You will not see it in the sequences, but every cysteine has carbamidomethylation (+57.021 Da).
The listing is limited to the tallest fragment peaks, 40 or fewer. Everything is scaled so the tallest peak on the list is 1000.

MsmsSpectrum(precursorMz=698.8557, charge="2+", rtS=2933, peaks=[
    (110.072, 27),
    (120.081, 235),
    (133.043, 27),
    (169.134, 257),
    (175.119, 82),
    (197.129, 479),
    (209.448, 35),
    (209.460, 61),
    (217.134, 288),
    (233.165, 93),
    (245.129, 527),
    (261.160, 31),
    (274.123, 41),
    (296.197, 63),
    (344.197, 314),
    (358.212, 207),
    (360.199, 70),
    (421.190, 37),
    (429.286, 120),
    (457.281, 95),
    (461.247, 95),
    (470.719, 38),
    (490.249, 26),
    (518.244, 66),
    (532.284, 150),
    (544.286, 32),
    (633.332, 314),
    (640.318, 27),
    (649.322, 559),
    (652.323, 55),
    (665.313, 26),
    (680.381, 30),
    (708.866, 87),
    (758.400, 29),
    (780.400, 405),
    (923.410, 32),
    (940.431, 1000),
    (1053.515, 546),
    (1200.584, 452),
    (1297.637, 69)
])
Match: VPFICFTATGGAR
Posterior probability: 99%
Also possible: nothing close
PTMs: only the fixed ones
Calculated monoisotopic mass: 1395.6969 Da
Precursor error: -0.0 ppm
Share of listed intensity explained: 94%
Backbone bonds with an ion: 10 of 12
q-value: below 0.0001
Protein: Acetyl-coenzyme A carboxylase carboxyl transferase subunit beta (accD, Q0K8H8)
Species: Cupriavidus necator
Precursor neutral mass: 1395.697 Da
Fragment annotation: 175.119 y1+ +R; 360.199 y4+ +GGA; 461.247 y5+ +T; 532.284 y6+ +A; 633.332 y7+ +T; 780.400 y8+ +F; 940.431 y9+ +C; 470.719 y9++; 1053.515 y10+ +I; 1200.584 y11+ +F; 1297.637 y12+ +P; 649.322 y12++; 197.129 b2+ +VP; 344.197 b3+ +F; 457.281 b4+ +I; 923.410 y9-NH3+; 640.318 y12-H2O++; 169.134 a2+; 429.286 a4+; 217.134 internal PF-CO; 233.165 internal FI-CO; 245.129 internal PF; 261.160 internal FI; 274.123 internal IC; 358.212 internal PFI; 421.190 internal FIC; 518.244 internal PFIC; 665.313 internal PFICF; 120.081 imm F; 133.043 imm C(cam)

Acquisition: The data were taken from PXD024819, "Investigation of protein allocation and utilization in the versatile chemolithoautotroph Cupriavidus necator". Species of origin: Cupriavidus necator H16. Sample conditions: strain: H16 (DSM 428); genome: GCA_000009285.2; material: whole cells; setting: chemostat steady state; medium: minimal medium, ammonium limitation (fructose carbon source); dilution rate: 0.25 per hour. The peptides come from proteins digested with trypsin. How were the spectra acquired? On Q Exactive HF, using HCD.